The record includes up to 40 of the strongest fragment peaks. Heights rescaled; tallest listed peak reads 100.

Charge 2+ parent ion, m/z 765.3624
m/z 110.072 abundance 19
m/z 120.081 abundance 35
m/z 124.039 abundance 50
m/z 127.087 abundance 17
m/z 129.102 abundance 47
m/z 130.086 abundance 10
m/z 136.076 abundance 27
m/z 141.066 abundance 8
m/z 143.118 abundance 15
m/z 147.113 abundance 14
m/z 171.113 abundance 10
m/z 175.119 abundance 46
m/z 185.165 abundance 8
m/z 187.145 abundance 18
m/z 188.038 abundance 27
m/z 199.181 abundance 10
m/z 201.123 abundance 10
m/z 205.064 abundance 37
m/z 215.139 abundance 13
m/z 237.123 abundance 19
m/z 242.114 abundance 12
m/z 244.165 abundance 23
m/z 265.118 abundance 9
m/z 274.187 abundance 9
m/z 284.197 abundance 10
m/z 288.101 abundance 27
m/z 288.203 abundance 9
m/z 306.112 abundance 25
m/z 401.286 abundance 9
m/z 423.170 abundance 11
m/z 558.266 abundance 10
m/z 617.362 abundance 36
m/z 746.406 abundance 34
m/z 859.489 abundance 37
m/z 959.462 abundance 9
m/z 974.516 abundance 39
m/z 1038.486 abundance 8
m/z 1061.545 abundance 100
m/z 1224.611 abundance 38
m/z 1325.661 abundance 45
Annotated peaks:
- y9, 1061.545
- y1, 175.119
- y11, 1325.661
- y8, 974.516
- y10, 1224.611
- b2, 205.064
- y7, 859.489
- y5, 617.362
- y6, 746.406
- b3-H2O, 288.101
- imm Y, 136.076
- b3, 306.112
- int(TY-CO), 237.123
- b3-CH4SO, 242.114
- y3, 401.286
- int(TY), 265.118
- y2, 288.203
- b2-CH4SO, 141.066
Candidate peptides: {"GM(ox)TYSDLESELIR": "99%"}
Modified residues: oxidation on M2; Formula: C64H104N16O25S; Precursor mass error: +1.5 ppm; Share of listed intensity explained: 59%; Bond coverage: 10 of 12; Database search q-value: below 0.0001; Source protein: Tyrosine-protein kinase (DPMN_084088, A0A9D3YB46); Protein positions: 121-133

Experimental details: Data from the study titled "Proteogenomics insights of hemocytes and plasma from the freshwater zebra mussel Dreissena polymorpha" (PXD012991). The sample was sourced from Dreissena polymorpha. Protein digestion was performed with trypsin. These spectra were measured on Q Exactive.